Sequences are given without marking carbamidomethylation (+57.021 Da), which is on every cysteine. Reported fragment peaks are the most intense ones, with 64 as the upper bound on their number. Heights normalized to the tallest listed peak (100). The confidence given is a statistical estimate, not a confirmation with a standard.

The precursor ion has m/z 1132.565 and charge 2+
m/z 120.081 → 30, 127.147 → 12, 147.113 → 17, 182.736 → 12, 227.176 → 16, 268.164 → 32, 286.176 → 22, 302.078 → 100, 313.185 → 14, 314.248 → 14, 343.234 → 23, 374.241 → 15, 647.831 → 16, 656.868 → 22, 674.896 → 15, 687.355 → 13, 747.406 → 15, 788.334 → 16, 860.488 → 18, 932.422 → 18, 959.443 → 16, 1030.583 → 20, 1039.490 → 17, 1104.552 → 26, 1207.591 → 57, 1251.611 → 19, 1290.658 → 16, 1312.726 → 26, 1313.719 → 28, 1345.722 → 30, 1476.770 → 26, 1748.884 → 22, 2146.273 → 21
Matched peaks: 120.081 -> imm(F); 147.113 -> y1+; 268.164 -> int. APV; 343.234 -> y3+; 374.241 -> int. IIF; 747.406 -> y7+; 788.334 -> b8+; 860.488 -> y8+; 1030.583 -> y10+; 1039.490 -> y20++; 1345.722 -> y13+; 1476.770 -> y14+; 1748.884 -> y17+
Peptide: SVEEASNAMSLDGIIFEGAPVK
Estimated probability: 0.90
Runners-up: -
Formula: C98H158N24O35S; Stretches of unproven order: S1-V2, E3-A5, S6-A8, S10-D12, G13-I14, F16-A19, P20-V21

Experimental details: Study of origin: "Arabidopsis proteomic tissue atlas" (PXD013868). The sample was sourced from Arabidopsis thaliana. The sample: strain: Columbia-0; genotype: wild type. The proteins underwent trypsin digestion. Peptides were fragmented with HCD and the spectra were recorded on Q Exactive HF.